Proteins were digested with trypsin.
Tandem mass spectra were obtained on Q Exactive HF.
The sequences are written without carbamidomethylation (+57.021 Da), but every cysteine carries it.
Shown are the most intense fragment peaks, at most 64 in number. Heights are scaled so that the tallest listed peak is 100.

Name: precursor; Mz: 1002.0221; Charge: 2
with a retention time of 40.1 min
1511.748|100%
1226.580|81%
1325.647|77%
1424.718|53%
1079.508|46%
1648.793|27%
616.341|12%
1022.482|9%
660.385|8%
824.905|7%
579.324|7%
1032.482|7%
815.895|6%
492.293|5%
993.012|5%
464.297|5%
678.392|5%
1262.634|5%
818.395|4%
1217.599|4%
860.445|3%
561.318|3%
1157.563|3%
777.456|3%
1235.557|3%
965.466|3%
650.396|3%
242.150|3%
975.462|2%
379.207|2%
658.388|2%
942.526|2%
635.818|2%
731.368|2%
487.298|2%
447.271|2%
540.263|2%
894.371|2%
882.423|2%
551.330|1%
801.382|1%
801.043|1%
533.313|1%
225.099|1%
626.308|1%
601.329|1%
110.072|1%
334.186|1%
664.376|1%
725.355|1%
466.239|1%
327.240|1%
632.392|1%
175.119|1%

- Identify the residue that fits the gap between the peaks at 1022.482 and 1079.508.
  The two peaks differ by 57.026; this matches glycine (G), residue mass 57.021.

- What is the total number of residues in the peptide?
  A total of 20 residues.

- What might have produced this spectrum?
  IGAIHSVVFGGFSDEALAGR
Probability correct: 99%

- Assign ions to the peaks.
  y15+ (1511.748), y12+ (1226.580), y13+ (1325.647), y14+ (1424.718), y11+ (1079.508), y16+ (1648.793), y6+ (616.341), y10+ (1022.482), b7-H2O+ (660.385), y16++ (824.905), b6+ (579.324), y16-H2O++ (815.895), b5+ (492.293), p-H2O++ (993.012), a5+ (464.297), b7+ (678.392), y8+ (818.395), b6-H2O+ (561.318), b8+ (777.456), y9+ (965.466), a7+ (650.396), b3+ (242.150), internal GAIH (379.207), y7+ (731.368), y5+ (487.298), y11++ (540.263), a6+ (551.330), internal HS (225.099), imm. H (110.072), y1+ (175.119)